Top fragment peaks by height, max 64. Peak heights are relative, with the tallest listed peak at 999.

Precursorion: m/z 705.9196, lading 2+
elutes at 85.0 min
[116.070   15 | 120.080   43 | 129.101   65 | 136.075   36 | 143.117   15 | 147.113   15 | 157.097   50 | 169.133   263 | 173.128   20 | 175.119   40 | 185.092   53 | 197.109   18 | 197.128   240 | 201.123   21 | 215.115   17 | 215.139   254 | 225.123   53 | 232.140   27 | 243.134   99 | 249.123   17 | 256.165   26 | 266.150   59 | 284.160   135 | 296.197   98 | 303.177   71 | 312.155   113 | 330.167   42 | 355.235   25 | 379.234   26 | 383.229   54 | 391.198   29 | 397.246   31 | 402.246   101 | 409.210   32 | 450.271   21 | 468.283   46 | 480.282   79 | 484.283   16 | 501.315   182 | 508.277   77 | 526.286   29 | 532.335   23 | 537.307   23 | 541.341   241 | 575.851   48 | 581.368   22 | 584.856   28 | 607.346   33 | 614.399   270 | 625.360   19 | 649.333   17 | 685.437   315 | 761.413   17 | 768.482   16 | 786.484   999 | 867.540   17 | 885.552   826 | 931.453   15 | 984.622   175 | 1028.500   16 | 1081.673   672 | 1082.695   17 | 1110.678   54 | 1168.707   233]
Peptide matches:
1) ELSPVVTAIVVAGR (99%)
Mods: none; Chemical formula: C63H111N17O19; Precursor mass error: +0.3 ppm; Share of listed intensity explained: 91%; Cleavages seen: 12 of 13; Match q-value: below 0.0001; Source protein: Protein TRIGALACTOSYLDIACYLGLYCEROL 1 (KIW84_056171, A0A9D4WXI2); Location: 185-198; Species: Pisum sativum; Order taken from the database: E1-L2
What each peak is:
ion	m/z
y1 +R	175.119
y2 +G	232.140
y3 +A	303.177
y4 +V	402.246
y5 +V	501.315
y6 +I	614.399
y7 +A	685.437
y8 +T	786.484
y9 +V	885.552
y10 +V	984.622
y11 +P	1081.673
y11++	541.341
y12 +S	1168.707
y12++	584.856
b2 +EL	243.134
b3 +S	330.167
b5 +PV	526.286
b6 +V	625.360
y2-NH3	215.115
y5-NH3	484.283
y9-H2O	867.540
y11-H2O++	532.335
y12-H2O++	575.851
b2-H2O	225.123
b3-H2O	312.155
b4-H2O	409.210
b5-H2O	508.277
b6-H2O	607.346
a2	215.139
int(SP-CO)	157.097
int(PV-CO)	169.133
int(LS-CO)	173.128
int(SP)	185.092
int(PV)	197.128
int(LS)	201.123
int(SPV-H2O)	266.150
int(SPV)	284.160
int(PVV)	296.197
int(SPVV)	383.229
int(LSPV)	397.246
int(PVVTA)	468.283
int(PVVTAI)	581.368

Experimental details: Organism of origin: Lathyrus oleraceus. Conditions of this sample: material: chloroplast membrane fraction; extract: sucrose gradient membrane fraction, in-gel tryptic digest. Digestion protease: trypsin. Spectra from Orbitrap Eclipse.